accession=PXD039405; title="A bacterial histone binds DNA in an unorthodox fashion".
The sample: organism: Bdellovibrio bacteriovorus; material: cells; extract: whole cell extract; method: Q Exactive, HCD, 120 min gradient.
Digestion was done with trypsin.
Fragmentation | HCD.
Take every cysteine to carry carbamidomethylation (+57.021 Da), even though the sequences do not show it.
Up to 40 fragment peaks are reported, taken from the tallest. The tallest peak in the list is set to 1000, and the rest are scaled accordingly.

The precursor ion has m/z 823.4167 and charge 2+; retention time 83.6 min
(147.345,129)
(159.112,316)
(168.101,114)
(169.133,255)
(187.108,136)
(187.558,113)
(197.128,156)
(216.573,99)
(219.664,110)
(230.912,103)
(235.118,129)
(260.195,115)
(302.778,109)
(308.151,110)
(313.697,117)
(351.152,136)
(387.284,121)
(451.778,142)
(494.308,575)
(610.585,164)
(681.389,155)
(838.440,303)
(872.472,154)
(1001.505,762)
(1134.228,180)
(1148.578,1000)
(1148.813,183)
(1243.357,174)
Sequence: SVDPVFYETNPHLK
Confidence: highly likely
Mods: none | Bond coverage: 6 of 13 | Protein: Adenylate cyclase (B9G79_17840, A0A1Z3NCW3) | Position in protein: 628-641 | Stretches of unproven order: S1-V2, D3-V5, E8-N10, P11-H12, L13-K14
Peak identities: 159.112 a(2), 169.133 int(PV-CO), 187.108 b(2), 197.128 int(PV), 235.118 int(PH), 260.195 y(2), 494.308 y(4), 838.440 y(7), 1001.505 y(8), 1148.578 y(9)